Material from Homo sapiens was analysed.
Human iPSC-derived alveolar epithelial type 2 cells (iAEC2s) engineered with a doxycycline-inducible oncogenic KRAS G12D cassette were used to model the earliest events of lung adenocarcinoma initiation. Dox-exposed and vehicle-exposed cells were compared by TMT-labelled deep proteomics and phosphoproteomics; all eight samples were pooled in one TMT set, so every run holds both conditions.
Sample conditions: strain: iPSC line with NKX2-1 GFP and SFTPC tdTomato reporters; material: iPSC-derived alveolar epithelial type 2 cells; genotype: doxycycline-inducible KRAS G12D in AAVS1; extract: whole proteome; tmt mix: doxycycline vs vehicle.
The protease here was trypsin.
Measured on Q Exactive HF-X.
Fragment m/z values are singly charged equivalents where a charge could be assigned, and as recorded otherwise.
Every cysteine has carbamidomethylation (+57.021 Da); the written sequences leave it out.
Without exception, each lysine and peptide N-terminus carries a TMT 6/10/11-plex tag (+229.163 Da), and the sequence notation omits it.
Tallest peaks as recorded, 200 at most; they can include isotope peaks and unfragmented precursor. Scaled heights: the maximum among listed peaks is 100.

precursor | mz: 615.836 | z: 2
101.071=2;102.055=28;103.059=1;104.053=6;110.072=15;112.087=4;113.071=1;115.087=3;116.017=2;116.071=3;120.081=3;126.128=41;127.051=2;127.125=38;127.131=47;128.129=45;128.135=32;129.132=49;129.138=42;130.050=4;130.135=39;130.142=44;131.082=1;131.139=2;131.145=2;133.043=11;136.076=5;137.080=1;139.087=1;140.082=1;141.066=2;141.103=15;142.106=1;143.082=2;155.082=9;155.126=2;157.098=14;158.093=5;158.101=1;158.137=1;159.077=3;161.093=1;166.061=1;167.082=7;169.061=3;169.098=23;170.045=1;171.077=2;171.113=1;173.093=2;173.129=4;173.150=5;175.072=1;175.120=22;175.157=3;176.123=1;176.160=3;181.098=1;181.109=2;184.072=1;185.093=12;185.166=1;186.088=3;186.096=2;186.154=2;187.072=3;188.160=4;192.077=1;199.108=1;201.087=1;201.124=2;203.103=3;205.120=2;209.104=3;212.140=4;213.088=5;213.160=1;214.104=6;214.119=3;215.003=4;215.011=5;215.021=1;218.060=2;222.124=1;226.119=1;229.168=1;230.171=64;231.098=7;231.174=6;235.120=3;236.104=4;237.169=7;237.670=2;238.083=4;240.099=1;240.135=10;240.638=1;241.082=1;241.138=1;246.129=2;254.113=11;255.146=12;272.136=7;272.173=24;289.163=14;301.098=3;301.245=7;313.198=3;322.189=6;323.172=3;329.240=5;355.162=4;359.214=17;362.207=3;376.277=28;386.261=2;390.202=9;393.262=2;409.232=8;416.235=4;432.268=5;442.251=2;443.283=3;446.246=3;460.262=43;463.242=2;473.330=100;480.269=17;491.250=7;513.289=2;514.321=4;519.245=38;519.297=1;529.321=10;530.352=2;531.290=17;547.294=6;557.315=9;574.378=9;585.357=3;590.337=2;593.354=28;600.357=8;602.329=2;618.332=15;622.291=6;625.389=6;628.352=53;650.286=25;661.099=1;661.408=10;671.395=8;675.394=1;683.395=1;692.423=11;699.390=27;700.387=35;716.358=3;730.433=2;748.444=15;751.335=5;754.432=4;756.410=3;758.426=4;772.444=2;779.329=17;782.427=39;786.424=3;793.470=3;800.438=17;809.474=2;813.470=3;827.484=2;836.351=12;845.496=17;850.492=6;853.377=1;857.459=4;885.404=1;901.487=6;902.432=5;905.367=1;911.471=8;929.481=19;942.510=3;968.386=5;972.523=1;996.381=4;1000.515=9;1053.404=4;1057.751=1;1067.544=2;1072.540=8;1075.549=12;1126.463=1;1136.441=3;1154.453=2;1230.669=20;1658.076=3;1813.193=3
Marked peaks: {"102.055": "Imm-E", "103.059": "Imm-E+i", "112.087": "Imm-R-NH3", "126.128": "reporter ion", "127.125": "reporter ion", "127.131": "reporter ion", "128.129": "reporter ion", "128.135": "reporter ion", "129.132": "reporter ion", "129.138": "reporter ion", "130.135": "reporter ion", "130.142": "reporter ion", "131.139": "reporter ion", "131.145": "reporter ion", "158.093": "y1-NH3", "175.120": "y1", "176.123": "y1+i", "230.171": "whole tag", "231.174": "whole tag+i", "272.136": "y2-NH3", "289.163": "y2", "301.245": "a1", "329.240": "b1", "443.283": "b2", "514.321": "b3", "531.290": "y4", "585.357": "b4", "700.387": "b5", "813.470": "b6", "885.404": "y8-NH3", "902.432": "y8", "942.510": "b7", "1230.669": "parent"}
ID: VNAADIENR, strong, 90%
Theoretical neutral mass: 1229.6567 Da; Matched intensity: 36%; Backbone bonds with an ion: 8 of 8; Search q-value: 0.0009; Protein match: Tyrosine-protein phosphatase non-receptor type 6 (PTPN6, P29350); Position in protein: 218-226; Protein's organism: Homo sapiens; Observed mass: 1229.657 Da; Order taken from the database: none